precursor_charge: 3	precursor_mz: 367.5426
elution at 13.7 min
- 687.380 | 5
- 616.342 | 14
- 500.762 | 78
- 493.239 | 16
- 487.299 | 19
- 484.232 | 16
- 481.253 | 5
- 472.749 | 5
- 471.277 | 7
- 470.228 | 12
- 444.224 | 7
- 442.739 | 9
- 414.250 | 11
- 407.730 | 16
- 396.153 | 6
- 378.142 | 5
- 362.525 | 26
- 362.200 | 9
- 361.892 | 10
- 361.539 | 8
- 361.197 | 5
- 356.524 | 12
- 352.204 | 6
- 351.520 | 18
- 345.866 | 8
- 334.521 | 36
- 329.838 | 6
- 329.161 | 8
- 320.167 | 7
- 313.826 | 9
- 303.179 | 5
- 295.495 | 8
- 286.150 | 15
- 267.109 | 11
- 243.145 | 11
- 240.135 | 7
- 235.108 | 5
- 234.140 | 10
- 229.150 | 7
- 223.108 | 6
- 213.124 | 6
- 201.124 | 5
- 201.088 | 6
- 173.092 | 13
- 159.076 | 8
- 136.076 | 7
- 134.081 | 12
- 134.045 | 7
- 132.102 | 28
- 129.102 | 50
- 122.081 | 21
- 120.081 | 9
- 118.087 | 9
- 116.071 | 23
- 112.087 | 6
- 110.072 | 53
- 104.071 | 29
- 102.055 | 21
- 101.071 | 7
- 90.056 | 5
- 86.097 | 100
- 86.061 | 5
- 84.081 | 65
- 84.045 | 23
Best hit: REKAENRVV, probability 0.90
Molecular formula: C45H81N17O15
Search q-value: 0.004
Protein match: Rho-associated protein kinase 1 (ROCK1, Q13464)
Location: 727-735
Protein's organism: Homo sapiens
Identified fragments:
84.045,Imm-E-H2O
84.081,Imm-K-NH3
102.055,Imm-E
112.087,Imm-R-NH3
118.087,y1
234.140,b4-H2O 2+
243.145,b4 2+
286.150,b2
361.539,precursor-H2O 3+
414.250,b3
442.739,b7 2+
487.299,y4
616.342,y5
687.380,y6

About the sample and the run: The material is from Homo sapiens. Sample details: strain: HMy2.C1R transfected with HLA-B*40:02; material: B lymphoblastoid cells; extract: HLA class I-bound peptides (W6/32 immunoaffinity, acid elution). The peptides were analyzed without enzymatic digestion. Instrument: Q Exactive (fragmentation by HCD).